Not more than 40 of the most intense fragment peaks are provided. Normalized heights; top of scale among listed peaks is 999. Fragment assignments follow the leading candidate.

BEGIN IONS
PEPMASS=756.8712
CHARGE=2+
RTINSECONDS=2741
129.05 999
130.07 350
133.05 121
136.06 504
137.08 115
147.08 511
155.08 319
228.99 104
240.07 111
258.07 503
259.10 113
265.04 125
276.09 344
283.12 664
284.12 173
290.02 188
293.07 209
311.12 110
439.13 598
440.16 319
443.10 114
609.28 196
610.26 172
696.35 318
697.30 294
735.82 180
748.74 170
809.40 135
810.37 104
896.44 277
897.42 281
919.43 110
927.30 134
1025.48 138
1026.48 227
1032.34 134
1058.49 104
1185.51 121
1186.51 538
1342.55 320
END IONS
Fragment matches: y1-H2O 129.05; y3 439.13; y1 147.08; Y immonium 136.06; y2-H2O 258.07; y2 276.09; y6 696.35; y8 896.44; y5 609.28; y9 1025.48; y7 809.40; y10 1185.51; b3-NH3 311.12; b2 228.99
Matches:
1. (carb)-KGVC(cam)ESISGIYEK (prob. 0.75)
Observed mass: 1511.728 Da

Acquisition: Proteolytic enzyme: trypsin. Fragmentation type: HCD. MS2 resolution: low (0.5 m/z tolerance).